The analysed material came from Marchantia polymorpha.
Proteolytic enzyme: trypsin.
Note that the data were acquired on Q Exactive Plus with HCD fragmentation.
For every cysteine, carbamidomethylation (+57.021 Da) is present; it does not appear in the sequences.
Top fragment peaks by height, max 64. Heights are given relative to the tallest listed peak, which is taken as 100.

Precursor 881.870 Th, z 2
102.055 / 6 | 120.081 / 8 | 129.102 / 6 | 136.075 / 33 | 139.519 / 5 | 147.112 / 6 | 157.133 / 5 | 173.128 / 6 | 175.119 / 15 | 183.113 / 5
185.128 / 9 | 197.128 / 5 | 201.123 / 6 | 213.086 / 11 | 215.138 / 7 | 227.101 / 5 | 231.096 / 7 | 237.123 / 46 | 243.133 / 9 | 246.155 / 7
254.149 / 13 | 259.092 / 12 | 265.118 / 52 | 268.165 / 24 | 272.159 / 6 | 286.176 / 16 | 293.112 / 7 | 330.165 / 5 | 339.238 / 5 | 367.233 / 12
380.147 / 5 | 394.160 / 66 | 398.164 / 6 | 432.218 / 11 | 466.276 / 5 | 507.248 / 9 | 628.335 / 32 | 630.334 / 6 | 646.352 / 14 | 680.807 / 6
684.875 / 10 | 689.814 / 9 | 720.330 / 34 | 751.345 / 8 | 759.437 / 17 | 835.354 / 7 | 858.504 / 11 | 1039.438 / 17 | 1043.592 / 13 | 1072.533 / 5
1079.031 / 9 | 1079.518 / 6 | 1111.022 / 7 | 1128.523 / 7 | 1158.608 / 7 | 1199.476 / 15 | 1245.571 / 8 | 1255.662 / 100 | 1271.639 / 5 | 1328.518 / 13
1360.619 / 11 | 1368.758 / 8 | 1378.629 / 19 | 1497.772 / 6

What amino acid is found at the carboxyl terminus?
Arginine [R].

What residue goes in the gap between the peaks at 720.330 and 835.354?
The gap comes to 115.024. The residue that fits is aspartate (D), residue mass 115.027.

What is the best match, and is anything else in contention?
LSAYECGFDPFDDAR (prob. 0.99)

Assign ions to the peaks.
102.055 imm. E | 120.081 imm. F | 136.075 imm. Y | 173.128 a2+ | 175.119 y1+ | 183.113 b2-H2O+ | 201.123 b2+ | 246.155 y2+ | 254.149 b3-H2O+ | 272.159 b3+ | 720.330 y6+ | 835.354 y7+ | 1039.438 y9+ | 1199.476 y10+ | 1328.518 y11+
Further peaks fit a co-eluting peptide: TYELPDGQVITIGAER, charge 2, m/z 881.45; its peaks: 265.118 b2+ | 394.160 b3+ | 432.218 y4+ | 646.352 y6+ | 759.437 y7+ | 858.504 y8+ | 1158.608 y11+ | 1255.662 y12+